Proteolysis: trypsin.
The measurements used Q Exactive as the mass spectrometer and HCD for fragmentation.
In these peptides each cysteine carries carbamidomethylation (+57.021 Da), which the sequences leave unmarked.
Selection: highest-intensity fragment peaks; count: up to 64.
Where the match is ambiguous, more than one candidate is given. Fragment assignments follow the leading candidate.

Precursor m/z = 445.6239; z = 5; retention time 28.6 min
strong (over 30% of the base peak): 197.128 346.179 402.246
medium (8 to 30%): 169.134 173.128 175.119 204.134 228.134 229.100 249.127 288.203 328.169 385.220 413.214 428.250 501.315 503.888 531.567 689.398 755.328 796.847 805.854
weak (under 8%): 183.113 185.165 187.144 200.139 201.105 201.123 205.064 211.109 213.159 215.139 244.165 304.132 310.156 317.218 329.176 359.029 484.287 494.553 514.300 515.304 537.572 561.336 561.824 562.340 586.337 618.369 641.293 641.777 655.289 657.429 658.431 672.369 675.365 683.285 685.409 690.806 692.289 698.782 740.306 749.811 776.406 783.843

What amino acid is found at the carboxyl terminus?
It is arginine (R).

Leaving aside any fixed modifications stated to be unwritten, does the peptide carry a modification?
No modification to report.

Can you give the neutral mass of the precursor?
Applying (m/z − 1.00728) × 5 yields 2223.083 Da.

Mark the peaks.
- y1, 175.119
- y2, 288.203
- y3, 402.246
- y4, 501.315
- b2, 228.134
- b11 2+, 655.289
- b12 2+, 690.806
- b13 2+, 755.328
- b13 3+, 503.888
- b14 2+, 805.854
- b14 3+, 537.572
- y3-NH3, 385.220
- y4-NH3, 484.287
- b2-NH3, 211.109
- b14-H2O 2+, 796.847
- a2, 200.139
- internal TIVN, 428.250

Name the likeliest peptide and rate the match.
LNFSHGSHEYHAETIVNIR
Confidence in the match: high, 99%
Could also be: none

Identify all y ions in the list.
y1, y2, y3 and y4.

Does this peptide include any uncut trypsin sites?
There are none.